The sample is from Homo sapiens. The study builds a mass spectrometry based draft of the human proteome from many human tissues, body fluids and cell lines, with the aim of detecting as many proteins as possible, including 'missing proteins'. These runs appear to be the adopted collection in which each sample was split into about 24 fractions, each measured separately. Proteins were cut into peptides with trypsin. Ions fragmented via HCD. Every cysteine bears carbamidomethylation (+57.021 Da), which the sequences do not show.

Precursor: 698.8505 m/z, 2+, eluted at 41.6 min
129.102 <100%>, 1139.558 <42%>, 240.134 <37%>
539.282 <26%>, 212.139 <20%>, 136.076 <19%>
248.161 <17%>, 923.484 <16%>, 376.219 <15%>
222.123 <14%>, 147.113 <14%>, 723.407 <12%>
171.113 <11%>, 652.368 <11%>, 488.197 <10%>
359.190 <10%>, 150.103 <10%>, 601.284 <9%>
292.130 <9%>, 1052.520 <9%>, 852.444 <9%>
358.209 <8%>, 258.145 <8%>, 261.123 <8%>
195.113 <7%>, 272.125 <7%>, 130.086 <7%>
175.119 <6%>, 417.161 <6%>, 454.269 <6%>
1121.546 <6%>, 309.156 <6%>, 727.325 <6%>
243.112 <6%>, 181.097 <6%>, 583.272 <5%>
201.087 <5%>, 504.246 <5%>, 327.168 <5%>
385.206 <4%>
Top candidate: [+42.0106]-SKSEAEALYQTK [near certain]
Calculated mass: 1395.6882 Da
Precursor error: -1.2 ppm
Cleavages seen: 10 of 11
Protein match: Keratin, type II cytoskeletal 2 oral (KRT76, Q01546)
Taxon: Homo sapiens
Residues whose order the peaks leave open: S1-K2
Ion assignments:
129.102,y1-H2O
130.086,y1-NH3
136.076,imm(Y)
147.113,y1
201.087,internal-EA
240.134,b2-H2O
248.161,y2
258.145,b2
272.125,internal-AEA
292.130,internal-YQ
327.168,b3-H2O
358.209,y3-H2O
359.190,y3-NH3
376.219,y3
385.206,internal-AEAL
417.161,internal-SEAE
539.282,y4
652.368,y5
723.407,y6
727.325,b7-H2O
852.444,y7
923.484,y8
1052.520,y9
1121.546,y10-H2O
1139.558,y10